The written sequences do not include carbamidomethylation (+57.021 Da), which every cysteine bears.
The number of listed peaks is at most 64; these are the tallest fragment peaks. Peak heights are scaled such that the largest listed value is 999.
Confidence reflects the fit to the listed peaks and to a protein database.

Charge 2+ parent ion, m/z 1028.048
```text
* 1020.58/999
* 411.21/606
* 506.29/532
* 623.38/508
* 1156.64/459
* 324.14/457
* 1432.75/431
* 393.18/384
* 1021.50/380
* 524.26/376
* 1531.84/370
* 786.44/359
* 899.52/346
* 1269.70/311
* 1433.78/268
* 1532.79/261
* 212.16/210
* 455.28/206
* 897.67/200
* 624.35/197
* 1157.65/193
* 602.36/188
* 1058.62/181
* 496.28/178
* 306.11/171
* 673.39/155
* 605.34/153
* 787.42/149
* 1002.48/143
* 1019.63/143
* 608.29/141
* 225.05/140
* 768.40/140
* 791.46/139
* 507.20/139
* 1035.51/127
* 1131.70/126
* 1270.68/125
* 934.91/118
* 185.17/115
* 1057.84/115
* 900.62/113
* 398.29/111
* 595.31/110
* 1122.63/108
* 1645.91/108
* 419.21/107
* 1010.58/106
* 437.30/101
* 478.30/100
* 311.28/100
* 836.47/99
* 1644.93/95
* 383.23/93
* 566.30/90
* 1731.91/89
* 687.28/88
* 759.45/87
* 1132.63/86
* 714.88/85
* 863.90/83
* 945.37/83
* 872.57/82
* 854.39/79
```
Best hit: GEHSIVYLK[Label:13C(6)15N(2)]PSYAFGSVGK[Label:13C(6)15N(2)] (prob. 0.99)
PTMs: a heavy SILAC label on K9 and a heavy SILAC label on K19 | Molecular formula: C83[13C]12H143N19[15N]4O27 | Share of listed intensity explained: 80% | Measured neutral mass: 2054.081 Da
Fragment assignments:
212.16,y2+
306.11,b3-H2O+
311.28,y3+
324.14,b3+
383.23,a4+
393.18,b4-H2O+
398.29,y4+
411.21,b4+
437.30,y5-H2O+
455.28,y5+
496.28,a5+
506.29,b5-H2O+
507.20,b5-H2O+ iso1
524.26,b5+
595.31,a6+
602.36,y6+
605.34,b6-H2O+
623.38,b6+
624.35,b6+ iso1
673.39,y7+
768.40,b7-H2O+
786.44,b7+
787.42,b7+ iso1
836.47,y8+
899.52,b8+
900.62,b8+ iso1
1002.48,y10-H2O+
1020.58,y10+
1021.50,y10+ iso1
1035.51,b9+
1156.64,y11+
1157.65,y11+ iso1
1269.70,y12+
1270.68,y12+ iso1
1432.75,y13+
1433.78,y13+ iso1
1531.84,y14+
1532.79,y14+ iso1
1644.93,y15+
1645.91,y15+ iso1
1731.91,y16+

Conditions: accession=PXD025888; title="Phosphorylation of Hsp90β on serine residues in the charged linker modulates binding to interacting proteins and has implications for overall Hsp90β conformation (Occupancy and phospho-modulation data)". Sampled organism(s): Homo sapiens. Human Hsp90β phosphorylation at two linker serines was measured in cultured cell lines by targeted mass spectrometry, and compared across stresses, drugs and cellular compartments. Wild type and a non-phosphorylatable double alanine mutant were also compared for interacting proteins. Acquisition instrument: Orbitrap Fusion. Fragments were measured at unit resolution, so match them within 0.5 m/z.